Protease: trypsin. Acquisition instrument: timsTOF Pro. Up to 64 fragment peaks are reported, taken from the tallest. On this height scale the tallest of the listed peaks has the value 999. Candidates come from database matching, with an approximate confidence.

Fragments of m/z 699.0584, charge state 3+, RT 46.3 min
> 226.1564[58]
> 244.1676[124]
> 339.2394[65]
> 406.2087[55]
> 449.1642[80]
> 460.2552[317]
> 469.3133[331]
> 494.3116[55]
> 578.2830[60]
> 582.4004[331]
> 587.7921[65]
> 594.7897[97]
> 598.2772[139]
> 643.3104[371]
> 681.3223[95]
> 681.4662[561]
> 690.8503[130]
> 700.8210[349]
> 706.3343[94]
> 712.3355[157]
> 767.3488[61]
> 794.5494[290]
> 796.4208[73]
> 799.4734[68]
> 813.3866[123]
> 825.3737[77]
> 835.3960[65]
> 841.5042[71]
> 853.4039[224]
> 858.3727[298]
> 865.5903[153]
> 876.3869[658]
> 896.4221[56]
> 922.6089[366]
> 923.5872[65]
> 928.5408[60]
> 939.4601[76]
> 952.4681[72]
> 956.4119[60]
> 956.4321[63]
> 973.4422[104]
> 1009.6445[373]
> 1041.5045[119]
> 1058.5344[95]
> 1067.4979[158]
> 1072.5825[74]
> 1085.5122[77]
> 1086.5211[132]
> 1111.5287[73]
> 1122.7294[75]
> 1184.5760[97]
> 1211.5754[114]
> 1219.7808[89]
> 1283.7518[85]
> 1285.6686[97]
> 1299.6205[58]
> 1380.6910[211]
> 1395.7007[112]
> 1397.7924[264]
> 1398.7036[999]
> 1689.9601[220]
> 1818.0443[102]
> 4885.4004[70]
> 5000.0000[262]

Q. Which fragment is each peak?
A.
y2 +PK 244.1676
y4 +PK 469.3133
y5 +L 582.4004
y6 +V 681.4662
y7 +I 794.5494
y8 +A 865.5903
y9 +G 922.6089
y10 +S 1009.6445
y11 +L 1122.7294
y12 +P 1219.7808
y17 1689.9601
y18 +K 1818.0443
b3 +NYK 406.2087
b8 876.3869
b9 +P 973.4422
b10 +L 1086.5211
y2-H2O 226.1564
b8-H2O 858.3727
b9-NH3 956.4119
b11-H2O++ 578.2830
a10 1058.5344
LPK internal 339.2394

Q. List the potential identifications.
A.
1) NYKPNDSGPLSGAIVLPKPK (99%)

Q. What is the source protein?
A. Coiled-coil domain-containing protein 12 (EDS130_LOCUS16209, A0A814IQI6, Adineta ricciae), residues 80 to 99 (other genes whose proteins hold it: 2).